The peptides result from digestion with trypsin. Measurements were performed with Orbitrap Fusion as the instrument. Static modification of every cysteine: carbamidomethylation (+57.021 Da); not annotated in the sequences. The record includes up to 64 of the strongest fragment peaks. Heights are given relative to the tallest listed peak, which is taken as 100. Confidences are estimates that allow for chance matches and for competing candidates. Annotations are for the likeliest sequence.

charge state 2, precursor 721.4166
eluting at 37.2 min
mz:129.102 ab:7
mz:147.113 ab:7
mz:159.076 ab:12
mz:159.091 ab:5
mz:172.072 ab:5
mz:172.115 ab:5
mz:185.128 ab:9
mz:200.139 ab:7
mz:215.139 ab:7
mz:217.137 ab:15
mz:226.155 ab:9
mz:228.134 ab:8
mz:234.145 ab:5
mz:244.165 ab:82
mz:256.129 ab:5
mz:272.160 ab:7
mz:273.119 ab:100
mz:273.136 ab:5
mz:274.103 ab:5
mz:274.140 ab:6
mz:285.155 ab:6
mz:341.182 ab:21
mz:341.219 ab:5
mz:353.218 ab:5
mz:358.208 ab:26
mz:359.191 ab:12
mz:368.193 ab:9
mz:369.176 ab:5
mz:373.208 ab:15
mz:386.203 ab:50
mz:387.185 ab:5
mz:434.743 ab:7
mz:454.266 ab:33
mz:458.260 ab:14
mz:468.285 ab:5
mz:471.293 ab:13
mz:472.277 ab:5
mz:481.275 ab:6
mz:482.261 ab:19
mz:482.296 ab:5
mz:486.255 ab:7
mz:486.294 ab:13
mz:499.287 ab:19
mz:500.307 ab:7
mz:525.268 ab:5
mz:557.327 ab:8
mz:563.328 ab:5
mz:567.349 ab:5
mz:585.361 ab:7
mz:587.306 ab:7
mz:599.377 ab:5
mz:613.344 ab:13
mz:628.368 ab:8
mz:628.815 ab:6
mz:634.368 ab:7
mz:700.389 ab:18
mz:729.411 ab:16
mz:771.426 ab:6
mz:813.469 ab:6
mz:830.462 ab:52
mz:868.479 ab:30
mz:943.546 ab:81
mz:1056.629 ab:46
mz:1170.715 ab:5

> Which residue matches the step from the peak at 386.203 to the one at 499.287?
The interval measures 113.084 and matches leucine or isoleucine (L/I), residue mass 113.084.

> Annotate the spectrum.
m/z 147.113: y(1)
m/z 244.165: y(2)
m/z 359.191: y(3)
m/z 458.260: y(4)
m/z 557.327: y(5)
m/z 628.368: y(6)
m/z 729.411: y(7)
m/z 830.462: y(8)
m/z 943.546: y(9)
m/z 472.277: y(9)^2+
m/z 1056.629: y(10)
m/z 585.361: y(11)^2+
m/z 159.076: b(2)
m/z 273.119: b(3)
m/z 386.203: b(4)
m/z 499.287: b(5)
m/z 129.102: y(1)-H2O
m/z 226.155: y(2)-H2O
m/z 341.182: y(3)-H2O
m/z 368.193: b(4)-H2O
m/z 369.176: b(4)-NH3
m/z 481.275: b(5)-H2O
m/z 482.261: b(5)-NH3
m/z 868.479: b(9)-NH3
m/z 358.208: a(4)
m/z 471.293: a(5)
m/z 172.072: int. GN
m/z 200.139: int. NL-CO
m/z 215.139: int. IT
m/z 228.134: int. NL
m/z 256.129: int. TTA-H2O
m/z 272.160: int. TAV
m/z 274.140: int. TTA
m/z 285.155: int. GNL
m/z 341.219: int. NLI
m/z 373.208: int. TTAV

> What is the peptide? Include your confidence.
TGNLIITTAVVDPK (prob. 0.99)

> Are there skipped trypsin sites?
It has none.